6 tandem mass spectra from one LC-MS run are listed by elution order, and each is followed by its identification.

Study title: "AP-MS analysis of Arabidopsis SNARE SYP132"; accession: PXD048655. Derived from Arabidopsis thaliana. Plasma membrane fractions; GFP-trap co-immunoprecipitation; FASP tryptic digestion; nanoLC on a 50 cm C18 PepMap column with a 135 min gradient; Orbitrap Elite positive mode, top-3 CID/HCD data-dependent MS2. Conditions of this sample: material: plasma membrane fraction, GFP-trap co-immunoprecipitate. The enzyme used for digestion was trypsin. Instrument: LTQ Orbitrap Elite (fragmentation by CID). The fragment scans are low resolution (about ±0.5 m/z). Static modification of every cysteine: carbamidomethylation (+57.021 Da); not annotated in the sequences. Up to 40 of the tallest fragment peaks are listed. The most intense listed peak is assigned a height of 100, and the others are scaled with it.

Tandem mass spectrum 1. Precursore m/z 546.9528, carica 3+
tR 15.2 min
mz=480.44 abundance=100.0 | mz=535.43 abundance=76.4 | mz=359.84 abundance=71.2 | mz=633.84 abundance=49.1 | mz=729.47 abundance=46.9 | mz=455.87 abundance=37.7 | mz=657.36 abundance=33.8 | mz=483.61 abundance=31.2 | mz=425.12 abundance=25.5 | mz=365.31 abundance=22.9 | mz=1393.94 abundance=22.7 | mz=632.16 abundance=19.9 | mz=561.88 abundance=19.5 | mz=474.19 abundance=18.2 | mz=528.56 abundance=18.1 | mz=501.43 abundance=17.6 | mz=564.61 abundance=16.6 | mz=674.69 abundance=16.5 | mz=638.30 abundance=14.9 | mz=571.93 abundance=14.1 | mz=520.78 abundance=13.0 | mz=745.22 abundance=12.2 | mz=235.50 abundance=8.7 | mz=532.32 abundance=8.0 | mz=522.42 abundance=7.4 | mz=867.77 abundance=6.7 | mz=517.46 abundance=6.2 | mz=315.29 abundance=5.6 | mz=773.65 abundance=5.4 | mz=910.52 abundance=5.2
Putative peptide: AEKESEVHPDTLKR, good
Fragment assignments: y6++ 365.31, y7-H2O++ or y7-NH3++ 425.12, b8++ 455.87, y12+++ 480.44, y8++ 483.61, y4+ 517.46, b10++ 561.88, y5+ 632.16, b6-NH3+ 657.36, y6+ 729.47, b7+ 773.65, b8+ 910.52

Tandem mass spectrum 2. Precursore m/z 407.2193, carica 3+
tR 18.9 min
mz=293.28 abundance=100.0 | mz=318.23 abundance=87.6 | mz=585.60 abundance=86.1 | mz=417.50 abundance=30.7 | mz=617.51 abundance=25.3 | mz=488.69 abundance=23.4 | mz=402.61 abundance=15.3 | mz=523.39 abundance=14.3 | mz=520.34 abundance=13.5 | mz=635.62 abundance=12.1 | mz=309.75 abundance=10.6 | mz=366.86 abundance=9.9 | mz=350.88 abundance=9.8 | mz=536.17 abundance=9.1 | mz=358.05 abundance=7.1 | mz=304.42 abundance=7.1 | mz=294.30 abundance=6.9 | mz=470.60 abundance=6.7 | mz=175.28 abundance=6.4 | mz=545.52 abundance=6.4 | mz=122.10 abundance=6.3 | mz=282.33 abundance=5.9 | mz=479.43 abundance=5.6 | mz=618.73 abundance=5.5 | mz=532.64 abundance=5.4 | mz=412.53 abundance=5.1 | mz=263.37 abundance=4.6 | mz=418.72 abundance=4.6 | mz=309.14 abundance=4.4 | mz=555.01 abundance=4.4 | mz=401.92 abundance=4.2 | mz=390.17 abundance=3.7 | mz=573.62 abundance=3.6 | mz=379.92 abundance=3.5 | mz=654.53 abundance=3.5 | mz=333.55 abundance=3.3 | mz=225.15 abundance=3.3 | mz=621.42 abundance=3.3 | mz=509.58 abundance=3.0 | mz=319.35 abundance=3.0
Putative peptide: HPDGLDPTVLR, firm
Fragment assignments: y1+ 175.28, y5++ 293.28, b6++ 318.23, y6++ 350.88, b7++ 366.86, b8++ 417.50, y4-H2O+ 470.60, y4+ 488.69, b5+ 520.34, b10++ 523.39, y5+ 585.60, b6-H2O+ 617.51, b6+ 635.62

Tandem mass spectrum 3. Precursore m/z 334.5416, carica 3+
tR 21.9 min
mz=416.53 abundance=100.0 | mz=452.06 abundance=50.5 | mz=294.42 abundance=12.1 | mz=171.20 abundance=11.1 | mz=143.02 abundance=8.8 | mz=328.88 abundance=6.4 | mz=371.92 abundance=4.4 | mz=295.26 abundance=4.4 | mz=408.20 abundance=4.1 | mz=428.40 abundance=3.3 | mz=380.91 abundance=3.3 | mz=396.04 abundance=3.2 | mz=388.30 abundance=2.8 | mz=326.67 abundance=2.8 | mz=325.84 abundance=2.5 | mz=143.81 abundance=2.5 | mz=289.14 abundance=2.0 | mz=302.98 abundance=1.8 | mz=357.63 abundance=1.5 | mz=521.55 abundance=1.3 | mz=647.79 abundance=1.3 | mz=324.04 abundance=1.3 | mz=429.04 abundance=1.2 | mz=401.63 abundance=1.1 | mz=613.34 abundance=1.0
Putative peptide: VAALSGSLRK, firm
Fragment assignments: b2+ 171.20, p-H2O+++ 328.88, y7-H2O++ 371.92, y7++ 380.91, y3+ or y8++ 416.53, b9++ 428.40, y9++ 452.06

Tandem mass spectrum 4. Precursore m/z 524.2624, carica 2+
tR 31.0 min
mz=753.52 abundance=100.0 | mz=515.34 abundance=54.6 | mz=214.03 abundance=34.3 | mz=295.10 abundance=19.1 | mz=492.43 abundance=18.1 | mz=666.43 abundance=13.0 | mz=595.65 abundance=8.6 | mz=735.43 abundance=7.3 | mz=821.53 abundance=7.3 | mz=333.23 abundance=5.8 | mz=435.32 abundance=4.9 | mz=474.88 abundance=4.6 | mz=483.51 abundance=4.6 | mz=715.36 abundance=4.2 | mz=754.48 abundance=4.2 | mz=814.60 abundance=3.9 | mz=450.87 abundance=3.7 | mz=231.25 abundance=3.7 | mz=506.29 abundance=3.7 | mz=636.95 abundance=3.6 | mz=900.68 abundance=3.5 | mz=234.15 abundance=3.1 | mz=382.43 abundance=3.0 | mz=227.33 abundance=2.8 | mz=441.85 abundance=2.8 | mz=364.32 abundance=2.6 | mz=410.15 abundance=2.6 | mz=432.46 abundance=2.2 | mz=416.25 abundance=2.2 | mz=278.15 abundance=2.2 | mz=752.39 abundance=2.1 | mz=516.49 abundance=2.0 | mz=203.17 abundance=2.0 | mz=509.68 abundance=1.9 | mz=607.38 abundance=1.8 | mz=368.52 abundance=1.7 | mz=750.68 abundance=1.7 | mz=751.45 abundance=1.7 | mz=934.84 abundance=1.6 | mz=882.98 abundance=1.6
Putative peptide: FM[Oxidation]SAYVVSK, firm
Fragment assignments: y2+ 234.15, b2+ 295.10, y3+ 333.23, b3-H2O+ 364.32, y4+ 432.46, b4-H2O+ 435.32, y8++ 450.87, p-H2O++ 515.34, y5+ 595.65, y6+ 666.43, b6+ 715.36, y7-H2O+ 735.43, y7+ 753.52, y7+ M+1 754.48, b7+ 814.60, y8+ 900.68

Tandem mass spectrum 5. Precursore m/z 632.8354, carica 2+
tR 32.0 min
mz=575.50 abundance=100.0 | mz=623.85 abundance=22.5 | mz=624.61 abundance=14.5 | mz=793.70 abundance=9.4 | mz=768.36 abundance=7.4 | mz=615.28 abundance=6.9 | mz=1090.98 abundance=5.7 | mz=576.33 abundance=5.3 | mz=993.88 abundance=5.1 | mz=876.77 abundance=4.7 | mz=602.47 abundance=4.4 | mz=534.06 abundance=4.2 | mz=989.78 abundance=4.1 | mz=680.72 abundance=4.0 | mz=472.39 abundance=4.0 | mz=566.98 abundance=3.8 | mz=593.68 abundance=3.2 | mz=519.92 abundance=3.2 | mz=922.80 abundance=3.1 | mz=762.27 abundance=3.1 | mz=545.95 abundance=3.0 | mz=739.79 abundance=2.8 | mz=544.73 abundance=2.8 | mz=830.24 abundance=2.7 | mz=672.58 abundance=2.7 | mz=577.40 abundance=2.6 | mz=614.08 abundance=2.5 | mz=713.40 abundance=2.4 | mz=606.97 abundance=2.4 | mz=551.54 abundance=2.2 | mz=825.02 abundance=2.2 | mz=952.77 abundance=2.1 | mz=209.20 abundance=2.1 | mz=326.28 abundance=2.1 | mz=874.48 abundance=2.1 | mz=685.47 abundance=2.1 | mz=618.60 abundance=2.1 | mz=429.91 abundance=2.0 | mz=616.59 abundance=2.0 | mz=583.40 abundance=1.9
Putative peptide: DRAEIQYITR, firm
Fragment assignments: b3-NH3+ 326.28, b4+ 472.39, y9++ 575.50, p-H2O++ 623.85, y5+ 680.72, y6+ 793.70, b7+ 876.77, y7+ 922.80, b8+ 989.78, y8+ 993.88, b9+ 1090.98

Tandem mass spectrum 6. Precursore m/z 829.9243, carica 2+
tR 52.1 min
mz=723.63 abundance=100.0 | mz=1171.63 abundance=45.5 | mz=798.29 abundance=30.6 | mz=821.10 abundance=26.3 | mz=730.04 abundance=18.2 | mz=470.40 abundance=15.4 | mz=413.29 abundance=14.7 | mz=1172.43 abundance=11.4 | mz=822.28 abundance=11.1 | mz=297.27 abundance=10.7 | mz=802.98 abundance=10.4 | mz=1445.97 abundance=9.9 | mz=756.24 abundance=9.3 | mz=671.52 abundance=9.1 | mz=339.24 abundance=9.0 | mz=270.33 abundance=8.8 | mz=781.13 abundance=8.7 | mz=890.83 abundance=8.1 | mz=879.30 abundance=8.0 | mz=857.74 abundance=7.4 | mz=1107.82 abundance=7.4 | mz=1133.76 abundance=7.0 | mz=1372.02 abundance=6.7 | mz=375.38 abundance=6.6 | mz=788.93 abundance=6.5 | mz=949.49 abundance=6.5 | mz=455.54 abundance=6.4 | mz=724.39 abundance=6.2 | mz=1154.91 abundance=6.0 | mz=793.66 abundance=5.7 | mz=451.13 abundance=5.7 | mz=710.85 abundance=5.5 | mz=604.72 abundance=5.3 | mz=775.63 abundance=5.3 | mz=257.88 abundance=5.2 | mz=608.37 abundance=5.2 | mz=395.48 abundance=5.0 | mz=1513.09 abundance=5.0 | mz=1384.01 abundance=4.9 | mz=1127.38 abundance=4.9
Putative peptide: [Acetyl]-ASSSLSNLM[Oxidation]LAIHEK, firm
Fragment assignments: b3-H2O+ 270.33, b4+ 375.38, y3-H2O+ 395.48, y3+ 413.29, b5-H2O+ 470.40, b7-H2O+ 671.52, y6+ 710.85, y13++ 730.04, p-H2O++ 821.10, y7+ 857.74, b9+ 949.49, b11+ 1133.76, y10-NH3+ 1154.91, y10+ 1171.63, y12+ 1372.02, b13+ 1384.01, b14+ 1513.09